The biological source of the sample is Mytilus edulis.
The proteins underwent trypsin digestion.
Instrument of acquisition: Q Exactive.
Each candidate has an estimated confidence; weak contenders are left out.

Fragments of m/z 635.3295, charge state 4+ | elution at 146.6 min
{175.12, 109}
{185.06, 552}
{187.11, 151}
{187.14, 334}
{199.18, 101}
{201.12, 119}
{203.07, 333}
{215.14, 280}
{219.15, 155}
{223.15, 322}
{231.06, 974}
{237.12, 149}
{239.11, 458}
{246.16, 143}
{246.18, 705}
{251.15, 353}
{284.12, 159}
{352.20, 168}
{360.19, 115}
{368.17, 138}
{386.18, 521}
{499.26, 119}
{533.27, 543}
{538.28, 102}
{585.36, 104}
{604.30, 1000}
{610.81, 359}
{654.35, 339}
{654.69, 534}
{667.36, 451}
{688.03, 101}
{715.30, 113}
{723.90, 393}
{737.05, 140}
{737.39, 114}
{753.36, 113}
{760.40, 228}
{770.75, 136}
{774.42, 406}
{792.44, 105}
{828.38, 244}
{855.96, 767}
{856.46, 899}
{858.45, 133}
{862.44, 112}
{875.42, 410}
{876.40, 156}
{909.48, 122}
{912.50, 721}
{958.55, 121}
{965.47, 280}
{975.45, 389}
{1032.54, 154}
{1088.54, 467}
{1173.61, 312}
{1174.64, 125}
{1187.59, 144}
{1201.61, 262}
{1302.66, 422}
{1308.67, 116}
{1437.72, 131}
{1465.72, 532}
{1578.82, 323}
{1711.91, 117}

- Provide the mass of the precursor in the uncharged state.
  With 1.00728 as the proton mass, (m/z − 1.00728) × 4 = 2537.289 Da.

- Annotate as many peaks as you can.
  231.06 b(2)
856.46 y(14)++ M+1
855.96 y(14)++
912.50 y(15)++
246.18 y(2)
654.69 y(16)+++ M+1
386.18 int. FTH
667.36 y(11)++
774.42 y(13)++
723.90 y(12)++
610.81 y(10)++
654.35 y(16)+++
203.07 a(2)
965.47 y(8)
828.38 b(7)
352.20 int. THL
1187.59 b(10)-H2O
737.05 y(18)+++
368.17 int. FTH-H2O
499.26 int. FTHL
753.36 y(6)
715.30 b(6)
538.28 y(4)
688.03 y(17)+++

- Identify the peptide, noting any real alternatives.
  1) DDVFTHLYTLIVRPDNTYEVK	99%

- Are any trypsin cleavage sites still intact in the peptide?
  Missed sites: 0.